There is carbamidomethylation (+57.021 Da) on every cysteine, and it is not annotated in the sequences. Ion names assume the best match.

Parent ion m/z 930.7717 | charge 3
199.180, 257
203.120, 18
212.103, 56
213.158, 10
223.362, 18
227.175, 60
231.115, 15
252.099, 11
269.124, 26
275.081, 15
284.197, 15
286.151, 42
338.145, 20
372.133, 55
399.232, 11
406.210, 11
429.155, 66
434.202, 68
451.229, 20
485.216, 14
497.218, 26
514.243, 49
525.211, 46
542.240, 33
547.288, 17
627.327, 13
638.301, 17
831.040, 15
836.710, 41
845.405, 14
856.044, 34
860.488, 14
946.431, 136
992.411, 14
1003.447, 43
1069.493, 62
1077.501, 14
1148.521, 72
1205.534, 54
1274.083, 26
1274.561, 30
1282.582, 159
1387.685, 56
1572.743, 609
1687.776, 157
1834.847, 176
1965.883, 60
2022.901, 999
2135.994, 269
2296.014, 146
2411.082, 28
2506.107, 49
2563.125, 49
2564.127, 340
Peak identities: 946.431: y8 | 1572.743: y14 | 1687.776: y15 | 1834.847: y16 | 1965.883: y17 | 2022.901: y18 | 2135.994: y19 | 2296.014: y20 | 1148.521: y20++ | 1205.534: y21++ | 2564.127: y23 | 1282.582: y23++ | 227.175: b2 | 284.197: b3 | 1003.447: y18-NH3++ | 638.301: b6-NH3 | 199.180: a2 | 212.103: internal PN | 269.124: internal GPN | 275.081: internal NC | 372.133: internal PNC | 429.155: internal GPNC | 485.216: internal PNCI | 542.240: internal PNCIG
Peptide: IIGPNCIGMFN(deam)GANRLDCAFQGHAR
Confidence: 0.70
Alternatives: IIGPNCIGMFNGAN(deam)RLDCAFQGHAR 0.10
The doubt is over which residue is modified.
Protein: CoA-binding protein (NVIE_003120, A0A060HMT2)
Protein positions: 374-398
Measured neutral mass: 2789.293 Da

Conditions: The sample originates from Nitrososphaera viennensis EN76. The sample: strain: EN76; material: cells; treatment: copper limitation (TETA chelator); time: 13 days; extract: TRIzol protein extract. The peptides come from proteins digested with trypsin. Instrument for these spectra: Q Exactive Plus. Fragments with a clear isotope pattern were recalculated as singly charged ions.